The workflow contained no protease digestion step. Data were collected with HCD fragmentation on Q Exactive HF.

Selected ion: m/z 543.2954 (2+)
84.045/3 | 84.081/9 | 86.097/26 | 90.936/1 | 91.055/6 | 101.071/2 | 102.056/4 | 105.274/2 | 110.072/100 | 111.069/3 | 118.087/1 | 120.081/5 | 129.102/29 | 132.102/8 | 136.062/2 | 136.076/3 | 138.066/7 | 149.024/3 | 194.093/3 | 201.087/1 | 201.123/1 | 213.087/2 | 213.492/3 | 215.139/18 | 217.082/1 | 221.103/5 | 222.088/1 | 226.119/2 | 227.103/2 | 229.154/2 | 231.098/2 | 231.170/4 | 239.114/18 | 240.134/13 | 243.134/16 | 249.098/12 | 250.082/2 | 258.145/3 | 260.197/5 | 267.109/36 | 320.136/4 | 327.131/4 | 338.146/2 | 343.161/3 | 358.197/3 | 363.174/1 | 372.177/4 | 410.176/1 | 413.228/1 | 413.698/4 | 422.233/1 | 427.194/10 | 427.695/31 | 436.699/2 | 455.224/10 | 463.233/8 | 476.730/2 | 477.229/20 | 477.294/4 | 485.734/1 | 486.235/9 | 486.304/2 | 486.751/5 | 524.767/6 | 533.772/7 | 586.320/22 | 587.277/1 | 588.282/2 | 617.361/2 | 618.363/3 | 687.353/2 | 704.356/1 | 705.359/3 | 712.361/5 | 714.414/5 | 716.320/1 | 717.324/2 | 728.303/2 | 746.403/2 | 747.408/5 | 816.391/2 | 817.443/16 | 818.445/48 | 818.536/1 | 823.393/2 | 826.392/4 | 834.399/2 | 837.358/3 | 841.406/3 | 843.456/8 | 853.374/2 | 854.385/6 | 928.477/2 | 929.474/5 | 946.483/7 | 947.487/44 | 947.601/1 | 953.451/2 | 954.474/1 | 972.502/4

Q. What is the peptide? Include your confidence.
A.
* LEEKPGGDKL [99%]

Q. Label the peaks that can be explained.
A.
- imm. E-H2O, 84.045
- imm. K-NH3, 84.081
- imm. L/I, 86.097
- imm. E, 102.056
- y1, 132.102
- a2, 215.139
- b2, 243.134
- y2, 260.197
- y3-NH3, 358.197
- b3, 372.177
- y8-H2O 2+, 413.228
- b8 2+, 413.698
- y8 2+, 422.233
- y9 2+, 486.751
- y6, 586.320
- y7, 714.414
- b8, 826.392
- y8, 843.456
- y9, 972.502
Probably mixed in: HEAERTEVL, charge 2, m/z 542.28; its peaks: y2 231.170, b2 267.109, b3 338.146, y5 617.361, y6 746.403, y7 817.443, y8 946.483